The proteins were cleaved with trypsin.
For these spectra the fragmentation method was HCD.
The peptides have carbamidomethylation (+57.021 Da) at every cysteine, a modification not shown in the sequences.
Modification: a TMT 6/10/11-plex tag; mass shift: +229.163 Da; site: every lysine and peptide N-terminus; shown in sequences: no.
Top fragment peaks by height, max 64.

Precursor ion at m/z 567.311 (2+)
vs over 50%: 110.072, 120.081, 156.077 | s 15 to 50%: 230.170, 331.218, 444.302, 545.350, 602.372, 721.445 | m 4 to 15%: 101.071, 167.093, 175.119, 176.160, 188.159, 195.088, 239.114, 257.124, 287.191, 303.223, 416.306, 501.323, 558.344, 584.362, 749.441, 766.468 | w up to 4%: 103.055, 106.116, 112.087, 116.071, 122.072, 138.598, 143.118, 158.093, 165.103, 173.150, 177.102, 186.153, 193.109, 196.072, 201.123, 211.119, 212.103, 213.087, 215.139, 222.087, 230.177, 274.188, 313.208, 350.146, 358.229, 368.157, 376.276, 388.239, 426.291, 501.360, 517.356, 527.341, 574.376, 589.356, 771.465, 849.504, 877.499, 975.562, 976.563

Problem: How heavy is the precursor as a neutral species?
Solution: The m/z less the proton mass (1.00728), all multiplied by 2, is 1132.607 Da.

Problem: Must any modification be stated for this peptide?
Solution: None to report.

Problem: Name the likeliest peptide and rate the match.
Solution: TITGFQTH [secure]

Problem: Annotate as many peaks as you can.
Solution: 156.08 (y1), 257.12 (y2), 331.22 (b1), 444.30 (b2), 545.35 (b3), 602.37 (b4), 749.44 (b5), 877.50 (b6), 239.11 (y2-18), 368.16 (y3-17), 426.29 (b2-18), 527.34 (b3-18), 584.36 (b4-18), 303.22 (a1), 416.31 (a2), 517.36 (a3), 574.38 (a4), 721.45 (a5), 849.50 (a6), 215.14 (int IT), 101.07 (immonium Q), 110.07 (immonium H), 120.08 (immonium F), 230.17 (whole tag)

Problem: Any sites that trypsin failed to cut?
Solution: Count: 0.

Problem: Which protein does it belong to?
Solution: 26S proteasome non-ATPase regulatory subunit 2 (Rpn1, Q9VW54), residues 872 to 879.